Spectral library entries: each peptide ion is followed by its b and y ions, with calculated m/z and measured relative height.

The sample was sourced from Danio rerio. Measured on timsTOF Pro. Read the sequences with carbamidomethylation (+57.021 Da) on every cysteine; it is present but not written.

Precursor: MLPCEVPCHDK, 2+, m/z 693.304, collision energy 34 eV
245.132	17	b2
262.140	3	y2
342.185	22	b3
399.199	74	y3
502.215	16	b4
559.229	11	y4
631.258	14	b5
656.282	100	y5
730.326	10	b6
755.350	22	y6
827.379	6	b7
884.393	12	y7
1044.424	3	y8
1141.476	23	y9
1254.561	6	y10

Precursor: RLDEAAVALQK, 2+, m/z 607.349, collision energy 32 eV
270.192	34	b2
275.171	56	y2
385.219	52	b3
388.255	66	y3
459.293	42	y4
514.262	87	b4
558.361	38	y5
585.299	96	b5
656.336	69	b6
755.405	56	b7
826.442	100	b8
829.478	27	y8
939.526	57	b9
944.505	10	y9
1067.584	48	b10

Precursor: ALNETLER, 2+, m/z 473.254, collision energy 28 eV
299.171	18	b3
304.162	34	y2
417.246	35	y3
428.214	13	b4
518.293	61	y4
529.262	19	b5
642.346	4	b6
647.336	36	y5
761.379	100	y6
874.463	10	y7

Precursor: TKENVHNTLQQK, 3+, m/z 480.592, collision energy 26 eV
230.150	35	b2
275.171	64	y2
355.185	84	b6++
403.230	22	y3
412.206	88	b7++
434.735	85	y7++
462.730	65	b8++
473.235	26	b4
484.270	100	y8++
516.314	35	y4
519.272	42	b9++
541.291	92	y9++
572.304	28	b5
583.302	42	b10++
605.812	59	y10++
617.362	28	y5
669.860	20	y11++
709.363	10	b6
731.405	50	y6
823.406	28	b7
868.464	48	y7
924.453	10	b8
967.532	10	y8
1037.537	25	b9
1165.596	47	b10

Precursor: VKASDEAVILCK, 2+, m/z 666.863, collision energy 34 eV
228.171	100	b2
299.208	26	b3
307.143	85	y2
386.240	34	b4
420.228	64	y3
501.267	85	b5
533.312	43	y4
630.309	53	b6
632.380	13	y5
701.346	47	b7
703.417	43	y6
800.415	60	b8
832.460	57	y7
913.499	27	b9
947.487	62	y8
1026.583	23	b10
1034.519	26	y9
1105.556	87	y10
1186.614	22	b11